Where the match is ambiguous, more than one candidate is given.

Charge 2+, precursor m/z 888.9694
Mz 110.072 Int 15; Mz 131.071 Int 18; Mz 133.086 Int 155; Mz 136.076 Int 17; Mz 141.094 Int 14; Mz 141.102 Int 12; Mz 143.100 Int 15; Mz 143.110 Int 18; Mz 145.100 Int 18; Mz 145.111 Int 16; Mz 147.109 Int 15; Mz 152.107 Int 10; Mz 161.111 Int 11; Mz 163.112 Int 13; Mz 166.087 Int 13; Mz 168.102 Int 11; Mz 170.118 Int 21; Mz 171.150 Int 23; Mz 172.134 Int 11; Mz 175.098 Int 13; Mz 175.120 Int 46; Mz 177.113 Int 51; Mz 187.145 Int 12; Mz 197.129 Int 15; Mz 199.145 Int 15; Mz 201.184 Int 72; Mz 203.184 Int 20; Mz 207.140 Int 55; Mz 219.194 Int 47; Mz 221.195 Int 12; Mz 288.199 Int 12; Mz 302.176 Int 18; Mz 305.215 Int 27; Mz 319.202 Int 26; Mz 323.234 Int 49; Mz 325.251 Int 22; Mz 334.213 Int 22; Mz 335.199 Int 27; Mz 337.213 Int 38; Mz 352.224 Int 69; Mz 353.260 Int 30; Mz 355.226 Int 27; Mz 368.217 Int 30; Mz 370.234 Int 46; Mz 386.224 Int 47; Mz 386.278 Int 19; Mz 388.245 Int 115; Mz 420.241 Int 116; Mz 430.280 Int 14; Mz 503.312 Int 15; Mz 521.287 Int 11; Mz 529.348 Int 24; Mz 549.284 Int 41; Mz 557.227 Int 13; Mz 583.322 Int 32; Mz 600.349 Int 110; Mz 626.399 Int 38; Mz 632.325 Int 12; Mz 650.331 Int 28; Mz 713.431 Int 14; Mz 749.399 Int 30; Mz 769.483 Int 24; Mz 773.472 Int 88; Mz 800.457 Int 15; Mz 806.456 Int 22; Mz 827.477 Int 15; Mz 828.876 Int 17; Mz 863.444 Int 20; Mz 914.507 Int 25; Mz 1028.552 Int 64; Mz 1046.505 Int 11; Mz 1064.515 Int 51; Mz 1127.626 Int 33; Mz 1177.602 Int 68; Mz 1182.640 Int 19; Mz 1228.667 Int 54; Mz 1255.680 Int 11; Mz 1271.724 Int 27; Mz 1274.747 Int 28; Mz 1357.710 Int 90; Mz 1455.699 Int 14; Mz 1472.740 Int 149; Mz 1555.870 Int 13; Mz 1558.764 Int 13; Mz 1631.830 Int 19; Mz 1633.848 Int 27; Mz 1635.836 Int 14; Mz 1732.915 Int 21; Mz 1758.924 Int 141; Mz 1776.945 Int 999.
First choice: (itraq8)-DETVNSNIPTNLR (high)
Mods: an iTRAQ 8-plex tag on the N-terminus | Formula: C67[13C]7H125N22[15N]O27 | Precursor error: -4.4 ppm | Intensity explained: 47% | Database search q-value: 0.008 | Protein's organism: Homo sapiens | Residues whose order the peaks leave open: P9-L12
Matched peaks:
175.12  y1
600.35  y5
713.43  y6
827.48  y7
914.51  y8
1028.55  y9
1127.63  y10
1228.67  y11
1357.71  y12
420.24  b1
549.28  b2
650.33  b3
749.40  b4
863.44  b5
1064.52  b7
1177.60  b8
583.32  y5-NH3
632.33  b3-H2O
1046.51  b7-H2O
521.29  a2
1776.95  precursor
305.22  cleaved tag

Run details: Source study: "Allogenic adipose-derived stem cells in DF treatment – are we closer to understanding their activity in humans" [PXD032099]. Source organism: Homo sapiens. Sample conditions: material: wound scraping; clinical group: neuropathic diabetic foot ulcer. Proteins were proteolysed with trypsin. What were the spectra measured on? Q Exactive. Where isotope peaks gave a fragment's charge, it was converted to its singly charged m/z.